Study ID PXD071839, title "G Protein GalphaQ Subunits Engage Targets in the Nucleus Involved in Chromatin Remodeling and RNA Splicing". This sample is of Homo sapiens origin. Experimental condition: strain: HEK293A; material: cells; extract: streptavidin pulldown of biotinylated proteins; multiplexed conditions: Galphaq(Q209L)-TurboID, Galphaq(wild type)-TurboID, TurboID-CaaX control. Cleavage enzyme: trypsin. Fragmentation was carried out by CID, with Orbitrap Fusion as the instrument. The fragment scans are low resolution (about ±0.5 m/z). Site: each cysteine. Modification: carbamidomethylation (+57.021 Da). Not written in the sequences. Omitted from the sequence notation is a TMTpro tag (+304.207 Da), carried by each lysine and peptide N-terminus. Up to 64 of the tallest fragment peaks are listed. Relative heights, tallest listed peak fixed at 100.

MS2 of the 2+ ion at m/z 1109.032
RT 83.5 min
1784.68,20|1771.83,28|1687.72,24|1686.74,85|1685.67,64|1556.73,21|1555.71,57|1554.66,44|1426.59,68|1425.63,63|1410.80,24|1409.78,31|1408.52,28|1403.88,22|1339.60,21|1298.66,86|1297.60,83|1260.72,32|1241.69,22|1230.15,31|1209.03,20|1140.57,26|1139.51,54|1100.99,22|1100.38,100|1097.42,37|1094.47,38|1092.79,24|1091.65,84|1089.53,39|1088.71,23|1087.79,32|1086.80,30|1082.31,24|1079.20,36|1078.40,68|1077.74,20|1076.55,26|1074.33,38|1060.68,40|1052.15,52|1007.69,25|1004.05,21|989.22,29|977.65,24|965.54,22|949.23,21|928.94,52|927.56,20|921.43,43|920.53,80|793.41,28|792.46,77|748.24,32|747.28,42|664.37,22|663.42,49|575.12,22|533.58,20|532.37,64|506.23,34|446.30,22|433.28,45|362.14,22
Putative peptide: GAVMEQGTSSSMTAESSPR - 99%
Modifications: only the fixed ones; Calculated monoisotopic mass: 2216.0374 Da; Bonds covered: 12 of 18; From protein: Serine/threonine-protein kinase WNK2 (WNK2, Q9Y3S1); Precursor neutral mass: 2216.049 Da
Explained peaks:
ion	m/z
y4	446.30
y7 +TAE	747.28
y9 +SM	965.54
y11 +SS	1139.51
y13 +GT	1297.60
y14 +Q	1425.63
y15 +E	1554.66
y16 +M	1685.67
y17 +V	1784.68
b1 +G	362.14
b2 +A	433.28
b3 +V	532.37
b4 +M	663.42
b5 +E	792.46
b6 +Q	920.53
b7 +G	977.65
b11	1339.60
b15	1771.83
y14-NH3	1408.52
precursor-H2O++	1100.38
precursor-NH3++	1100.99
b4 isotope	664.37
b5 isotope	793.41
b6 isotope	921.43
y11 isotope	1140.57
y14 isotope	1426.59